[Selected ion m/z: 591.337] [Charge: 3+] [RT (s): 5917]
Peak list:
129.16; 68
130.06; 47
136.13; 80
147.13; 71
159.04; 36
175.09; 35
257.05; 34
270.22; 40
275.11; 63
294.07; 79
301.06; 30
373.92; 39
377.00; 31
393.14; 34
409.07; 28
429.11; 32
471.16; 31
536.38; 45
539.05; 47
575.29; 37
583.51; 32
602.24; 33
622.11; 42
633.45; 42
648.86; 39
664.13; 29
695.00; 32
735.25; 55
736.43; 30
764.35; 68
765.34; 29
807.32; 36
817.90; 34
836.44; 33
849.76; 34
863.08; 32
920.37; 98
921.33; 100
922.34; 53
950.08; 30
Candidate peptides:
1) LGPDVGLTVGVYNLVQK, probability 0.99
Mods: none
Monoisotopic mass: 1770.9880 Da
Matched intensity: 33%
Bond coverage: 8 of 16
Measured neutral mass: 1770.989 Da
Identified fragments: [(136.13, "immonium Y"), (147.13, "y1"), (257.05, "y2-H2O"), (275.11, "y2"), (301.06, "y5 2+"), (373.92, "y3"), (377.00, "b8 2+"), (539.05, "b6"), (764.35, "y6"), (765.34, "y6 13C"), (920.37, "y8")]

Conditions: Source organism: Xenopus laevis. Recorded for this sample: material: egg extract; extract: biotinylated H3.3 N-terminal tail peptide pull-down, streptavidin beads. For digestion, trypsin was used. The mass spectrometer used was Orbitrap Fusion, with HCD as the fragmentation method. Low-resolution MS/MS; allow 0.5 m/z on fragment masses.